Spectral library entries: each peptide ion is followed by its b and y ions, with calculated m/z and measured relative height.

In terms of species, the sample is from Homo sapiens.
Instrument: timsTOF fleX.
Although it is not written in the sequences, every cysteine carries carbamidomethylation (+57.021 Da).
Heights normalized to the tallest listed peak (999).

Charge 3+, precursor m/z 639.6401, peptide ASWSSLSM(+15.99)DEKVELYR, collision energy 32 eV
<pre>
{669.306, 760} = b12++
{719.336, 568} = b7
{790.369, 295} = b14++
{871.901, 818} = b15++
{879.922, 999} = y14++
{923.438, 488} = y15++
{936.515, 749} = y7
{1051.542, 114} = y8
</pre>

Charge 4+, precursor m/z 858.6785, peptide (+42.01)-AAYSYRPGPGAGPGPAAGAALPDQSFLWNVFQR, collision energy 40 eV
<pre>
{595.783, 749} = b12++
{849.437, 749} = y6
{851.405, 949} = b7
{856.413, 916} = b19++
{860.944, 999} = y14++
{908.426, 400} = b8
{924.973, 932} = y16++
{962.521, 366} = y7
{1044.537, 682} = y19++
{1062.500, 699} = b10
{1109.589, 333} = y8
{1121.574, 833} = y21++
{1190.559, 183} = b12
</pre>

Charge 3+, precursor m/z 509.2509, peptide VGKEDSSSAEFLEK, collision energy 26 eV
<pre>
{703.326, 599} = b7
{823.420, 173} = y7
{910.452, 653} = y8
{997.484, 999} = y9
{1241.553, 280} = y11
</pre>

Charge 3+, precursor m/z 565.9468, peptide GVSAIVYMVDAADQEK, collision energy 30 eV
<pre>
{691.337, 935} = y12++
{776.342, 999} = y7
{875.411, 677} = y8
{1006.451, 806} = y9
{1169.514, 322} = y10
</pre>

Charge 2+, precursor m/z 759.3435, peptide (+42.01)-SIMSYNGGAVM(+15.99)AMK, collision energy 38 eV
<pre>
{795.334, 328} = b7
{852.356, 671} = b8
{894.417, 156} = y9
{923.393, 390} = b9
{1057.480, 999} = y10
{1144.513, 983} = y11
</pre>